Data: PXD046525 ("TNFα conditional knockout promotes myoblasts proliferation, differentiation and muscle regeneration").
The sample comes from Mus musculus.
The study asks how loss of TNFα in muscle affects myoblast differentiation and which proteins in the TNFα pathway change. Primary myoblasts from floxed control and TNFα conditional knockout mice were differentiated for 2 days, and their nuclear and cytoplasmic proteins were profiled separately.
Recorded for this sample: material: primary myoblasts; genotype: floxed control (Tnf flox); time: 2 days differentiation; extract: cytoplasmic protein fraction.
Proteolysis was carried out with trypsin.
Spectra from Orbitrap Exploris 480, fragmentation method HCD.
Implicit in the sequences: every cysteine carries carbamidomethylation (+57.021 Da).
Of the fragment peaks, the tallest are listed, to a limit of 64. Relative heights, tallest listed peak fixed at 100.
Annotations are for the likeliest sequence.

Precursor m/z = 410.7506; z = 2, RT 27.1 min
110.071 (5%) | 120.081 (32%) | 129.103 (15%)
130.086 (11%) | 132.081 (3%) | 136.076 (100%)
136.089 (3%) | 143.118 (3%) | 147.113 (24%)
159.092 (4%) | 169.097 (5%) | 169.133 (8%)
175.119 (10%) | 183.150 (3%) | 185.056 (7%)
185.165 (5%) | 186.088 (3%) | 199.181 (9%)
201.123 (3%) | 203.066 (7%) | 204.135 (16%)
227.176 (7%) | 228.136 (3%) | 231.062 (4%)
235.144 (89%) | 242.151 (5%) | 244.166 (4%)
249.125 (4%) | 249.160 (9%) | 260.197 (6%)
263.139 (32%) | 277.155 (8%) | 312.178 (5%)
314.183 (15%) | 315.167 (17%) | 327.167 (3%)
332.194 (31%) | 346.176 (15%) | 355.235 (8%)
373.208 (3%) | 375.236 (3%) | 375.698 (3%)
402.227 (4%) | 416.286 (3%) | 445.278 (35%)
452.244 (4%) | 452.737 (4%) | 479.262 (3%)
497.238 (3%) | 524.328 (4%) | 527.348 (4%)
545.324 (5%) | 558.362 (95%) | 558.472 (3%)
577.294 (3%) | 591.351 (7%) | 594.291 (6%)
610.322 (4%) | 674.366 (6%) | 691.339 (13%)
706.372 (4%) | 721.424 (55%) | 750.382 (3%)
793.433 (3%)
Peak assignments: 147.113 = y1 +K, 204.135 = y2 +G, 332.194 = y3 +Q, 445.278 = y4 +I, 558.362 = y5 +L, 721.424 = y6 +Y, 263.139 = b2 +VY, 129.103 = y1-H2O, 130.086 = y1-NH3, 314.183 = y3-H2O, 315.167 = y3-NH3, 235.144 = a2, 186.088 = internal QG, 199.181 = internal LI-CO, 227.176 = internal LI, 242.151 = internal IQ, 249.160 = internal YL-CO, 277.155 = internal YL, 355.235 = internal LIQ, 136.076 = Y immonium
Plausible peptides:
1) VYLIQGK	very high, 99%
Mods: none; Formula: C39H65N9O10; Calculated mass: 819.4854 Da; Precursor error: +1.5 ppm; Matched intensity: 71%; Bonds covered: 6 of 6; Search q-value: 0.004; Protein match: Procollagen-lysine,2-oxoglutarate 5-dioxygenase 2 (Plod2, Q9R0B9); Location: 464-470; Specificity: one end was not made by the enzyme; Order not fixed by the main ion series: none